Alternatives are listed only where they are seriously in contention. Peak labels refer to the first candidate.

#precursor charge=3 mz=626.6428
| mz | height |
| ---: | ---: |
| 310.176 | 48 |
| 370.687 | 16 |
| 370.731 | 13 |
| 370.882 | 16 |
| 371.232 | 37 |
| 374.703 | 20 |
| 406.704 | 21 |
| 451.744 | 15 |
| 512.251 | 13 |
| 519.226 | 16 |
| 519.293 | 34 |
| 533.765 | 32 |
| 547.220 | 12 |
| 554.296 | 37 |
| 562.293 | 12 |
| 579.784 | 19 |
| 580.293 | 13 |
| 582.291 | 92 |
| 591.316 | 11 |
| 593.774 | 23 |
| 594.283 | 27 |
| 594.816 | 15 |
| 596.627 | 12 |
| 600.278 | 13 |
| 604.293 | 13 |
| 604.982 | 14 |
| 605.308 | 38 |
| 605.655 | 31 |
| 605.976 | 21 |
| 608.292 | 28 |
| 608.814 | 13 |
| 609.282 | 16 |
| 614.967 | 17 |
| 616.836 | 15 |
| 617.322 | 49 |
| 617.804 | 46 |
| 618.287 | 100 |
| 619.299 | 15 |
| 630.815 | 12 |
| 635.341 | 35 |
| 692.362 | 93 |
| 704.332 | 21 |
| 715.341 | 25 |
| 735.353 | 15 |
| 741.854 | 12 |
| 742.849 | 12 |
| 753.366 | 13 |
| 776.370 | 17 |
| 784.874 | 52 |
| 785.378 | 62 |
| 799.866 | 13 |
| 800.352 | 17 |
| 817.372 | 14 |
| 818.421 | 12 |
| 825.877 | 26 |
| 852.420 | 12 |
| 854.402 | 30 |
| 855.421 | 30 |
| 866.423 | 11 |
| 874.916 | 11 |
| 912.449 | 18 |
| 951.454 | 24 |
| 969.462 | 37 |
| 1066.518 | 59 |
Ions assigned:
y2+ 310.18
y5+ 635.34
y6+ 692.36
y7+ 855.42
y8+ 912.45
y9+ 969.46
y10+ 1066.52
y10++ 533.77
y11++ 582.29
y12++ 630.82
y13++ 704.33
y15++ 825.88
b5+ 618.29
b6+ 715.34
b7++ 406.70
b10++ 512.25
b11++ 593.77
b15++ 784.87
y5-H2O+ 617.32
y9-H2O+ 951.45
y15-NH3++ 817.37
b5-CH4SO+ 554.30
b5-H2O+ 600.28
b15-NH3++ 776.37
prec-CH4SO+++ 605.31
internal-KQDM[Oxidation] 519.23
b15++ isotope 785.38
Rank 1: VKQDM[Oxidation]PPPGGYGPIDYK (0.99)
Chemical formula: C85H128N20O26S | Calculated mass: 1876.9029 Da | Protein: NADH dehydrogenase [ubiquinone] 1 alpha subcomplex subunit 13 (NDUFA13, Q9P0J0) | Residues: 6-22 | Protein's organism: Homo sapiens | Stretches of unproven order: V1-K2, Q3-D4, P13-D15, Y16-K17

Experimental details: In terms of species, the sample is from Homo sapiens. Conditions of this sample: material: cerebral cortex; time: adult. Cleavage enzyme: trypsin. For these measurements the instrument was LTQ Orbitrap Velos and fragmentation was done by CID.